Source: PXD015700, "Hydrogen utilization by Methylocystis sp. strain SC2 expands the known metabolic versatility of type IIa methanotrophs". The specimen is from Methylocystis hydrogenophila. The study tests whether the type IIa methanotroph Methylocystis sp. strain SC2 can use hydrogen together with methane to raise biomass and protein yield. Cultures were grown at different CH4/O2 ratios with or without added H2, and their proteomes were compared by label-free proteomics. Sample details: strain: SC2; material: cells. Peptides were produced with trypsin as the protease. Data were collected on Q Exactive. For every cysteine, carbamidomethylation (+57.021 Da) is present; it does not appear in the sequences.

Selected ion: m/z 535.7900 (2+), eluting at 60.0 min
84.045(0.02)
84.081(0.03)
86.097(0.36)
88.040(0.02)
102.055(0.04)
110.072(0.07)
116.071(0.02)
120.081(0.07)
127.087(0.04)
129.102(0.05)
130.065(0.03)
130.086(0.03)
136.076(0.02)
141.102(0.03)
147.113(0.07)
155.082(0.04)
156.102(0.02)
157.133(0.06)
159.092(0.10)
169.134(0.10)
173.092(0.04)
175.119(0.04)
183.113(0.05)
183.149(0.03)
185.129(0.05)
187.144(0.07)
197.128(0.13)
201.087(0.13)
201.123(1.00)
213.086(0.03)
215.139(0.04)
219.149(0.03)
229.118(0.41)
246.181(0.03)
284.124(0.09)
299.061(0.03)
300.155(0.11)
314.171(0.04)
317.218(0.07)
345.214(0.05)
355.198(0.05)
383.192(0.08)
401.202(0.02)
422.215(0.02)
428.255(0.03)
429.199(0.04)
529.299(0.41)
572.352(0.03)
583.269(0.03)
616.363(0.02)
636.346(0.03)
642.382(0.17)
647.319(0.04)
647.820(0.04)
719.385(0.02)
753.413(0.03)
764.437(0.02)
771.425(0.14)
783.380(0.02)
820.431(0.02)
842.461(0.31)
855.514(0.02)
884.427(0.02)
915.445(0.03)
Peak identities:
84.045  Imm-E-H2O
84.081  Imm-K-NH3
86.097  Imm-L/I
88.040  a(1)
102.055  Imm-E
129.102  y(1)-H2O
130.086  y(1)-NH3
147.113  y(1)
157.133  int(LA-CO)
173.092  int(AE-CO)
185.129  int(LA)
201.087  int(AE)
201.123  a(2)
213.086  int(PD)
229.118  b(2)
246.181  y(2)
284.124  int(PDA)
300.155  b(3)
314.171  int(LAE)
317.218  y(3)
383.192  int(PDAV)
401.202  a(4)
429.199  b(4)
529.299  y(5)
642.382  y(6)
753.413  y(7)-H2O
771.425  y(7)
842.461  y(8)
Candidates, best first:
1. DLAEIPDAVK | almost certain
Mods: none
Explained intensity: 73%
Bond coverage: 7 of 9
Protein match: Lon protease (lon, A0ABX6ELR3)
Position in protein: 747-756
Observed mass: 1069.565 Da